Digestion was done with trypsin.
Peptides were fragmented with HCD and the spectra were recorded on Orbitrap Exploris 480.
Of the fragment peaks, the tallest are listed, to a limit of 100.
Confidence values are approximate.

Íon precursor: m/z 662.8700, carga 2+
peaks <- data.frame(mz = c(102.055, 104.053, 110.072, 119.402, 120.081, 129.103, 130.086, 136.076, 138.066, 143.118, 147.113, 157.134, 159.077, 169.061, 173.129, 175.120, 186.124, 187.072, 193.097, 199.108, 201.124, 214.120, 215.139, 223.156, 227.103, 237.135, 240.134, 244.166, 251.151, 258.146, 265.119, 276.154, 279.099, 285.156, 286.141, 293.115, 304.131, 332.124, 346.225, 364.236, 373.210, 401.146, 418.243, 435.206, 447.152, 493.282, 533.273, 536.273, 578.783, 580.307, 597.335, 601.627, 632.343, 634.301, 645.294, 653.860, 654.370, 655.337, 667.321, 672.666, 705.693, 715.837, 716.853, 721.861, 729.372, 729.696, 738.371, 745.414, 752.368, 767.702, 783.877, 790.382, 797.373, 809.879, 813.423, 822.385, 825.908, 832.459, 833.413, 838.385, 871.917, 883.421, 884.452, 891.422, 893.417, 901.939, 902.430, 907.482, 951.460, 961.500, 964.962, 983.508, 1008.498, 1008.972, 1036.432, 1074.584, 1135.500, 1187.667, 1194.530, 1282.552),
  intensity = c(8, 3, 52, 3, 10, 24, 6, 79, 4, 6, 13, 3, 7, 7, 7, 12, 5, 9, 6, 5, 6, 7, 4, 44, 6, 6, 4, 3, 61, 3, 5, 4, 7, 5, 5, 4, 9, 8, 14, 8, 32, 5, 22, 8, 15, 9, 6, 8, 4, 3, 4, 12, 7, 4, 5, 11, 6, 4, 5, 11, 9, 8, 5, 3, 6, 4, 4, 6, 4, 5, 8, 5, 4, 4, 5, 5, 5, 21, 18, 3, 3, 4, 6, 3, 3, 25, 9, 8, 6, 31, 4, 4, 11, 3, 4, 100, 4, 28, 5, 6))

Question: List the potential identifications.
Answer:
1. HLLESLVDSGVR: 99%

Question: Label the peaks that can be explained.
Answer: 102.055 [E immonium], 110.072 [H immonium], 173.129 [SL-CO internal], 175.120 [y1], 201.124 [SL internal], 223.156 [a2], 251.151 [b2], 346.225 [b3-H2O], 364.236 [b3], 373.210 [y7++], 418.243 [y4], 493.282 [b4], 533.273 [y5], 580.307 [b5], 632.343 [y6], 653.860 [precursor-H2O++], 745.414 [y7], 832.459 [y8], 907.482 [b8], 961.500 [y9], 1074.584 [y10], 1187.667 [y11]

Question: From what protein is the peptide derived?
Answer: Cardiolipin synthase (cls, Q72EZ4, Nitratidesulfovibrio vulgaris), residues 378 to 389.